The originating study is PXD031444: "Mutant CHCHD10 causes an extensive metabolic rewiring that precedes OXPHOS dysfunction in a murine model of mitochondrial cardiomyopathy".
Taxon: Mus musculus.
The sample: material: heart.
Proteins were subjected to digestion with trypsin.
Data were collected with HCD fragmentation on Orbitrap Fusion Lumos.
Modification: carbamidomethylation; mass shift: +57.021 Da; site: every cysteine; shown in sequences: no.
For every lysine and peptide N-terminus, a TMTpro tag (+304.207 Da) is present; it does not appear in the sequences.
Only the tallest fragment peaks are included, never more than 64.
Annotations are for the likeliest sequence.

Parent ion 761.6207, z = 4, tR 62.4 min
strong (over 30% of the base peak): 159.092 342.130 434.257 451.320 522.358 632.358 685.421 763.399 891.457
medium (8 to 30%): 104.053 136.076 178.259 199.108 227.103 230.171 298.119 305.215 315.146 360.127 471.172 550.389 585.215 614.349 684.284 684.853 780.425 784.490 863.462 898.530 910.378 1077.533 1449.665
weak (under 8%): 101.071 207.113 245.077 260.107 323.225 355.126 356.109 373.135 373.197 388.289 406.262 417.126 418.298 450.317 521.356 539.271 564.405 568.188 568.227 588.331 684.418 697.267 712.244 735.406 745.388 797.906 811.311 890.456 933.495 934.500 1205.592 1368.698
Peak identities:
| m/z | ion |
|---|---|
| 451.320 | y1 +K |
| 522.358 | y2 +A |
| 685.421 | y3 +Y |
| 784.490 | y4 +V |
| 898.530 | y5 +N |
| 1368.698 | y9 |
| 684.853 | y9++ |
| 797.906 | y11++ +PE |
| 434.257 | b1 +E |
| 632.358 | b3 +PT |
| 763.399 | b4 +M |
| 891.457 | b5 +Q |
| 1077.533 | b6 +W |
| 1205.592 | b7 +Q |
| 1449.665 | b9 +ED |
| 614.349 | b3-H2O |
| 745.388 | b4-H2O |
| 406.262 | a1 |
| 735.406 | a4 |
| 863.462 | a5 |
| 199.108 | int(PT) |
| 227.103 | int(PE) |
| 245.077 | int(ED) |
| 260.107 | int(MQ) |
| 315.146 | int(QW) |
| 342.130 | int(EDP) |
| 355.126 | int(QED-H2O) |
| 373.135 | int(QED) |
| 471.172 | int(EDPE) |
| 568.227 | int(PEPED) |
| 585.215 | int(PEDEN) |
| 684.284 | int(PEDENV) |
| 697.267 | int(PEPEDE) |
| 101.071 | imm. Q |
| 104.053 | imm. M |
| 136.076 | imm. Y |
| 159.092 | imm. W |
| 305.215 | intact tag |
Suggested sequence: EPTMQWQEDPEPEDENVYAK
Match probability: 0.99
Calculated mass: 3042.4414 Da
Precursor mass error: +4.0 ppm
Explained intensity: 81%
Bonds covered: 13 of 19
Taxon: Mus musculus
Observed mass: 3042.454 Da